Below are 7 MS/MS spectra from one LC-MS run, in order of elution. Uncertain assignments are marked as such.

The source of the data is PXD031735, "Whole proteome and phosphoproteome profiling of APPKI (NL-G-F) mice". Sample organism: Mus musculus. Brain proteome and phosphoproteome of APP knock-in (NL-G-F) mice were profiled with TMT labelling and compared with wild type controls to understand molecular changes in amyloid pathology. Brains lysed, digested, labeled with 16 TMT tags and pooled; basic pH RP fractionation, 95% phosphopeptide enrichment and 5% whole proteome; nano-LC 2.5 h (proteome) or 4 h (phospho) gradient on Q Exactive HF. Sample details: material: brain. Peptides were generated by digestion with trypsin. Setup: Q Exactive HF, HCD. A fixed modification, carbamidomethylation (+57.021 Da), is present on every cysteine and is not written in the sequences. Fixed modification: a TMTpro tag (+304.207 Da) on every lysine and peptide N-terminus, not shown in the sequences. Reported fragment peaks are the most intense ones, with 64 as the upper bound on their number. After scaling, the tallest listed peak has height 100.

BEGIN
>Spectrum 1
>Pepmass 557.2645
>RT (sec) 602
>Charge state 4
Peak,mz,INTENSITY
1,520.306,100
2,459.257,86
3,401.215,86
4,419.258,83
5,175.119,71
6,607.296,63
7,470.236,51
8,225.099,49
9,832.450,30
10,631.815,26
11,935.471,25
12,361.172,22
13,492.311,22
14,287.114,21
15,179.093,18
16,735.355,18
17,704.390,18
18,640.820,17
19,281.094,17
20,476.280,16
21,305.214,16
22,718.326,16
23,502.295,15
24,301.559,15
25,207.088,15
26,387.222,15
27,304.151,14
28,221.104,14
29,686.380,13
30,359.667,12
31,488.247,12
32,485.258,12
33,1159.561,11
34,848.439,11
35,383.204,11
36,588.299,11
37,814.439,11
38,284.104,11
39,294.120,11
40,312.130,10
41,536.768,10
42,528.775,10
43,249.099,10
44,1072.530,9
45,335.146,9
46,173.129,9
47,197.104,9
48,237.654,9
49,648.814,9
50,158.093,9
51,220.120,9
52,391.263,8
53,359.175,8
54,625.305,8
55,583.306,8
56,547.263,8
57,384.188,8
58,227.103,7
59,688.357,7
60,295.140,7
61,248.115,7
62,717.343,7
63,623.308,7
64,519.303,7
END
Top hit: NTPSQHSHSIQHS[Phospho]PER
Posterior probability: 99%
Alternative assignments: -
Precursor mass error: -0.5 ppm
Matched intensity: 70%
Species: Mus musculus
Matched peaks:
m/z 158.093: y1-NH3
m/z 175.119: y1
m/z 197.104: internal-HS-CO
m/z 207.088: internal-HS-H2O
m/z 225.099: internal-HS
m/z 227.103: internal-PE
m/z 294.120: internal-SHS-H2O
m/z 304.151: y5-H3PO4 2+
m/z 305.214: intact tag
m/z 312.130: internal-SHS
m/z 383.204: y3-H2O
m/z 384.188: y3-NH3
m/z 391.263: a1
m/z 401.215: y3
m/z 419.258: b1
m/z 470.236: y4-H3PO4
m/z 485.258: b6 2+
m/z 492.311: a2
m/z 502.295: b2-H2O
m/z 520.306: b2
m/z 528.775: b7 2+
m/z 536.768: y9-H3PO4 2+
m/z 588.299: b8-H2O 2+
m/z 607.296: y5-H3PO4
m/z 631.815: b9-H2O 2+
m/z 640.820: b9 2+
m/z 648.814: y11-H3PO4 2+
m/z 686.380: b4-H2O
m/z 688.357: b10-H2O 2+
m/z 704.390: b4
m/z 735.355: y6-H3PO4
m/z 814.439: b5-H2O
m/z 832.450: b5
m/z 848.439: y7-H3PO4
m/z 935.471: y8-H3PO4
m/z 1072.530: y9-H3PO4
m/z 1159.561: y10-H3PO4

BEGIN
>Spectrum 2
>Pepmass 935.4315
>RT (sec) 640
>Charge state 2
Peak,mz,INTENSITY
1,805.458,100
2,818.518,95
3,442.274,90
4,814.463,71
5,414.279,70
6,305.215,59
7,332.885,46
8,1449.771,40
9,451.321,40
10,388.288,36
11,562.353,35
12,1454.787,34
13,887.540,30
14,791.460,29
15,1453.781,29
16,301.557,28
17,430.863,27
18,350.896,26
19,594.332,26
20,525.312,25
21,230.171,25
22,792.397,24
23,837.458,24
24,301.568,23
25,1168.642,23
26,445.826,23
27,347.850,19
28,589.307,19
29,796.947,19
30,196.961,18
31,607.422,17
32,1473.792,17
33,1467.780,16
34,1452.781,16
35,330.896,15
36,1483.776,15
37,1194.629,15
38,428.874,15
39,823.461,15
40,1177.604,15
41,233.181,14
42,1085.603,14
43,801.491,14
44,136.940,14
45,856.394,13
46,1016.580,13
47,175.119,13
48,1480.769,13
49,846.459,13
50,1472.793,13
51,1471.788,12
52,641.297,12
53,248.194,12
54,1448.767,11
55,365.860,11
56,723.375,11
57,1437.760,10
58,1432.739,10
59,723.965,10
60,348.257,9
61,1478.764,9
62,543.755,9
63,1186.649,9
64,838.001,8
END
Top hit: HM[Oxidation]S[Phospho]ES[Phospho]PNRK
Posterior probability: 99%
Alternative assignments: -
Precursor mass error: -1.0 ppm
Matched intensity: 30%
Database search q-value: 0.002
Species: Mus musculus
Matched peaks:
m/z 305.215: intact tag
m/z 414.279: a1
m/z 442.274: b1
m/z 451.321: y1
m/z 525.312: b2-CH4SO
m/z 589.307: b2
m/z 607.422: y2
m/z 801.491: y4-NH3
m/z 818.518: y4
m/z 887.540: y5-H3PO4
m/z 1016.580: y6-H3PO4

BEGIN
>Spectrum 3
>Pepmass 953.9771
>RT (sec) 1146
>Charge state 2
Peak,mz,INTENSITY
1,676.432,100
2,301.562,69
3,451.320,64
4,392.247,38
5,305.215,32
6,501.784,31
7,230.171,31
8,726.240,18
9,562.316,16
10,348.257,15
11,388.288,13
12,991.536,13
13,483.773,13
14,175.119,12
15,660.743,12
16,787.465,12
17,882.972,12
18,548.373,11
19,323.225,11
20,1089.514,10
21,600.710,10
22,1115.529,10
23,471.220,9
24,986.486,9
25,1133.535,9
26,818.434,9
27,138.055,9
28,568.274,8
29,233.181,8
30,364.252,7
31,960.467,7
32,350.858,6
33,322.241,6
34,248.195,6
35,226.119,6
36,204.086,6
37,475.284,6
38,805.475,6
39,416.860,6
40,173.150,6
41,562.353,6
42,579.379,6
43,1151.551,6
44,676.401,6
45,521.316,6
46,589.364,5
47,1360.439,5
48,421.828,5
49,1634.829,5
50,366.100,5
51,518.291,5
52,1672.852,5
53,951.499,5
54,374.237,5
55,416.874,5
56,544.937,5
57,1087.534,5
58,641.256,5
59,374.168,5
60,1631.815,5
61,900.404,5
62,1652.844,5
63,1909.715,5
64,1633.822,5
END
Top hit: STS[Phospho]QQGEEPQK
Posterior probability: 70%
Alternative assignments: ST[Phospho]SQQGEEPQK 25%
The fragments leave the site open.
Species: Mus musculus
Matched peaks for the first candidate:
m/z 305.215: intact tag
m/z 364.252: a1
m/z 392.247: b1
m/z 451.320: y1
m/z 475.284: b2-H2O
m/z 562.316: b3-H3PO4
m/z 562.353: y2-NH3
m/z 579.379: y2
m/z 676.432: y3
m/z 787.465: y4-H2O
m/z 805.475: y4
m/z 818.434: b5-H3PO4
m/z 991.536: y6
m/z 1133.535: b8-H3PO4

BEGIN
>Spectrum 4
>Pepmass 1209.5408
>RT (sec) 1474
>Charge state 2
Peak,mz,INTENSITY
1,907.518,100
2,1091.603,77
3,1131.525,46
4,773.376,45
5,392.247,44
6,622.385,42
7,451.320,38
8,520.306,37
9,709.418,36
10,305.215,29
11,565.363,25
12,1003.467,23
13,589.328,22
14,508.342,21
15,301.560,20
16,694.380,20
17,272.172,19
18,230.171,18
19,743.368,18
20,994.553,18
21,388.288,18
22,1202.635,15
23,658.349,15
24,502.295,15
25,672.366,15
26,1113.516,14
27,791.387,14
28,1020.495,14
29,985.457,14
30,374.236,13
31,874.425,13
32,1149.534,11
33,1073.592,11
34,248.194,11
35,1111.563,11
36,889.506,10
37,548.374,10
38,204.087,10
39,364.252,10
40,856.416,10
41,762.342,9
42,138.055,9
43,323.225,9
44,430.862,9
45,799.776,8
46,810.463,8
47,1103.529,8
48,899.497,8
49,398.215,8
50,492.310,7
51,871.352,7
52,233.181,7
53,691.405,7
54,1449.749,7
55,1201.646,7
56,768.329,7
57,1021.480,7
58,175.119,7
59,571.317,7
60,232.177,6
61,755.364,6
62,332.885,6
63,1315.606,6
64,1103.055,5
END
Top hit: SQS[Phospho]S[Phospho]DTEQPSPTSGGGK
Posterior probability: 45%
Alternative assignments: SQS[Phospho]SDT[Phospho]EQPSPTSGGGK 35%; SQSS[Phospho]DT[Phospho]EQPSPTSGGGK 10%; SQS[Phospho]SDTEQPS[Phospho]PTSGGGK 5%
The fragments leave the site open.
Species: Mus musculus
Matched peaks for the first candidate:
m/z 305.215: intact tag
m/z 364.252: a1
m/z 392.247: b1
m/z 451.320: y1
m/z 492.310: a2
m/z 502.295: b2-H2O
m/z 508.342: y2
m/z 520.306: b2
m/z 565.363: y3
m/z 589.328: b3-H3PO4
m/z 622.385: y4
m/z 691.405: y5-H2O
m/z 709.418: y5
m/z 810.463: y6
m/z 871.352: b5-H3PO4
m/z 889.506: y7-H2O
m/z 907.518: y7
m/z 994.553: y8
m/z 1073.592: y9-H2O
m/z 1091.603: y9
m/z 1201.646: y10-H2O
m/z 1202.635: y10-NH3
m/z 1449.749: y12

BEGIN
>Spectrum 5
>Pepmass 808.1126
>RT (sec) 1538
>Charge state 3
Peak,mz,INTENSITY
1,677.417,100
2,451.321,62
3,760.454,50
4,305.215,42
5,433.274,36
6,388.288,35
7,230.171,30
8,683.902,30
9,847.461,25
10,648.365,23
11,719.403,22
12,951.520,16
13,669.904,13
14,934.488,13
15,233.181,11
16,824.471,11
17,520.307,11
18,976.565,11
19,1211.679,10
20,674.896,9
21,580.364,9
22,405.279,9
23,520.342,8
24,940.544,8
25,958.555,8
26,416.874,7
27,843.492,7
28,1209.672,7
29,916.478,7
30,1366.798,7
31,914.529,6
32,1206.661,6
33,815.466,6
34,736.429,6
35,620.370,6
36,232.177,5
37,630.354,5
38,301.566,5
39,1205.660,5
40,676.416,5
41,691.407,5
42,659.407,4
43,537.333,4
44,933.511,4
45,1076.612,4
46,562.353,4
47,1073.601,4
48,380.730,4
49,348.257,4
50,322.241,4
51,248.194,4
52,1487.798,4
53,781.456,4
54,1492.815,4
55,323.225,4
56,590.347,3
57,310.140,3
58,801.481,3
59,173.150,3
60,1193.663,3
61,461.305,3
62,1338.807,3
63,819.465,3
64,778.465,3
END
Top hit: QSQAQSKPTT[Phospho]PEK
Posterior probability: 85%
Alternative assignments: QSQAQSKPT[Phospho]TPEK 10%
The fragments leave the site open.
Precursor mass error: +3.0 ppm
Matched intensity: 66%
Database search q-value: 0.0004
Species: Mus musculus
Matched peaks for the first candidate:
m/z 305.215: intact tag
m/z 380.730: y4-H3PO4 2+
m/z 405.279: a1
m/z 433.274: b1
m/z 451.321: y1
m/z 520.307: b2
m/z 520.342: internal-SK
m/z 562.353: y2-H2O
m/z 580.364: y2
m/z 620.370: a3
m/z 630.354: b3-H2O
m/z 648.365: b3
m/z 659.407: y3-H2O
m/z 674.896: b7-H2O 2+
m/z 677.417: y3
m/z 683.902: b7 2+
m/z 691.407: a4
m/z 719.403: b4
m/z 760.454: y4-H3PO4
m/z 819.465: a5
m/z 824.471: b10-H3PO4 2+
m/z 847.461: b5
m/z 916.478: b6-H2O
m/z 934.488: b6
m/z 958.555: y6-H3PO4
m/z 1338.807: a7
m/z 1366.798: b7

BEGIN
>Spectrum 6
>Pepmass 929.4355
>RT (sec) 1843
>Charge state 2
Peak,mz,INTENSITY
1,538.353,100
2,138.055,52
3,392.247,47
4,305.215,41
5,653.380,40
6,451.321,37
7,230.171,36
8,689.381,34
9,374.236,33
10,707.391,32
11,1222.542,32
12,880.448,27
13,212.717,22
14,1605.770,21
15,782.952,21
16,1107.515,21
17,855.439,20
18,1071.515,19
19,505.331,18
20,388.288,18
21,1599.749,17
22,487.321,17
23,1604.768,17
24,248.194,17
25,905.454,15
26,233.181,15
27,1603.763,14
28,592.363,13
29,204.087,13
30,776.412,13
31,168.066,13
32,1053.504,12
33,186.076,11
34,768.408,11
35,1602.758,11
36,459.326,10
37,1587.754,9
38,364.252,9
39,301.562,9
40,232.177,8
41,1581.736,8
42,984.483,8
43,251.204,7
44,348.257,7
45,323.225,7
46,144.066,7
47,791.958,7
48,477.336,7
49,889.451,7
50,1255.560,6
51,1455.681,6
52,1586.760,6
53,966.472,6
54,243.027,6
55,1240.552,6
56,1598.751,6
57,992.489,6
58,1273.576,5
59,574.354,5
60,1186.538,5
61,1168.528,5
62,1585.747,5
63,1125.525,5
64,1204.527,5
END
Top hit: SLSDS[Phospho]ESDDSK
Posterior probability: 95%
Alternative assignments: -
Precursor mass error: +1.4 ppm
Matched intensity: 54%
Species: Mus musculus
Matched peaks:
m/z 305.215: intact tag
m/z 364.252: a1
m/z 392.247: b1
m/z 451.321: y1
m/z 477.336: a2
m/z 487.321: b2-H2O
m/z 505.331: b2
m/z 538.353: y2
m/z 574.354: b3-H2O
m/z 592.363: b3
m/z 653.380: y3
m/z 689.381: b4-H2O
m/z 707.391: b4
m/z 768.408: y4
m/z 776.412: b5-H3PO4
m/z 855.439: y5
m/z 880.448: precursor-H3PO4 2+
m/z 905.454: b6-H3PO4
m/z 966.472: y6-H2O
m/z 984.483: y6
m/z 992.489: b7-H3PO4
m/z 1053.504: y7-H3PO4
m/z 1107.515: b8-H3PO4
m/z 1168.528: y8-H3PO4
m/z 1222.542: b9-H3PO4
m/z 1255.560: y9-H3PO4

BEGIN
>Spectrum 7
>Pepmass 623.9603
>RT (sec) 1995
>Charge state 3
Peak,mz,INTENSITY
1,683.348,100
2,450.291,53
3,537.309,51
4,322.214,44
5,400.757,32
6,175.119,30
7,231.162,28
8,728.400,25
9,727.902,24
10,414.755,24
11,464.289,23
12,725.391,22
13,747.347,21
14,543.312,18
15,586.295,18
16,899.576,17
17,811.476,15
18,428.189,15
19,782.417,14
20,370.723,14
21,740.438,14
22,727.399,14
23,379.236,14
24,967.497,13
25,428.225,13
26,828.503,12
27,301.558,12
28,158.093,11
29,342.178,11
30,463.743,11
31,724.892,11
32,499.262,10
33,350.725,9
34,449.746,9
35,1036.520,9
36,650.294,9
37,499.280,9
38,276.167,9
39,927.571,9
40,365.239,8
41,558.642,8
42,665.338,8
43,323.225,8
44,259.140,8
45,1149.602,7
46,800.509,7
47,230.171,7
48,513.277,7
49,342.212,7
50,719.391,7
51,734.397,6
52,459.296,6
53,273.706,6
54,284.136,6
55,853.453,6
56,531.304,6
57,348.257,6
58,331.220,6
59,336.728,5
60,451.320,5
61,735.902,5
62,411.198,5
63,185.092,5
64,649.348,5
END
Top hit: RLS[Phospho]GGAVPS[Phospho]ASM[Oxidation]TR
Posterior probability: 65%
Alternative assignments: RLS[Phospho]GGAVPSAS[Phospho]M[Oxidation]TR 30%
The fragments leave the site open.
Species: Mus musculus
Matched peaks for the first candidate:
m/z 158.093: y1-NH3
m/z 175.119: y1
m/z 231.162: b1 2+
m/z 259.140: y2-NH3
m/z 276.167: y2
m/z 322.214: b3-H3PO4 2+
m/z 350.725: b4-H3PO4 2+
m/z 379.236: b5-H3PO4 2+
m/z 414.755: b6-H3PO4 2+
m/z 428.225: b5 2+
m/z 463.743: b6 2+
m/z 464.289: b7-H3PO4 2+
m/z 513.277: b7 2+
m/z 650.294: y6-H3PO4
m/z 747.347: y7-H3PO4
m/z 828.503: b6-H3PO4
m/z 927.571: b7-H3PO4